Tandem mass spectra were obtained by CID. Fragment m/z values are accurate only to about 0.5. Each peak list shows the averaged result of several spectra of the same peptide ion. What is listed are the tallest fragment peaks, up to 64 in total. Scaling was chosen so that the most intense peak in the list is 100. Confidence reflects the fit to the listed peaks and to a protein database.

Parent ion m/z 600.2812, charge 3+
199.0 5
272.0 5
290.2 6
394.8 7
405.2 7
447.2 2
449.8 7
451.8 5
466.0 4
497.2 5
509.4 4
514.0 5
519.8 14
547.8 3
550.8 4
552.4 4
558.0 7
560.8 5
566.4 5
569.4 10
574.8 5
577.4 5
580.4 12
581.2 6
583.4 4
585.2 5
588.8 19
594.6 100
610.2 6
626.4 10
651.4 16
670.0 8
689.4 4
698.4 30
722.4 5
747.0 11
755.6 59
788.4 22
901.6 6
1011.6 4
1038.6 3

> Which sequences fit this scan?
C[+57.0215]EDGSLVHIHAANYGR [0.99]

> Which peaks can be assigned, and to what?
290.2 b2, 394.8 y7^2, 405.2 b3, 449.8 b8^2, 509.4 y4, 519.8 y9^2, 569.4 y10^2, 574.8 b10^2, 580.4 y5, 594.6 precursor-H2O^3, 651.4 y6, 755.6 y14^2, 788.4 y7, 901.6 y8, 1011.6 b9, 1038.6 y9

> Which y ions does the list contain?
y4, y5, y6, y7, y8, y9, y10 and y14.

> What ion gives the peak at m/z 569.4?
For m/z 569.4, the assignment is y10^2: the last 10 residues (VHIHAANYGR), charge 2+.

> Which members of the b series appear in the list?
b2, b3, b8, b9 and b10.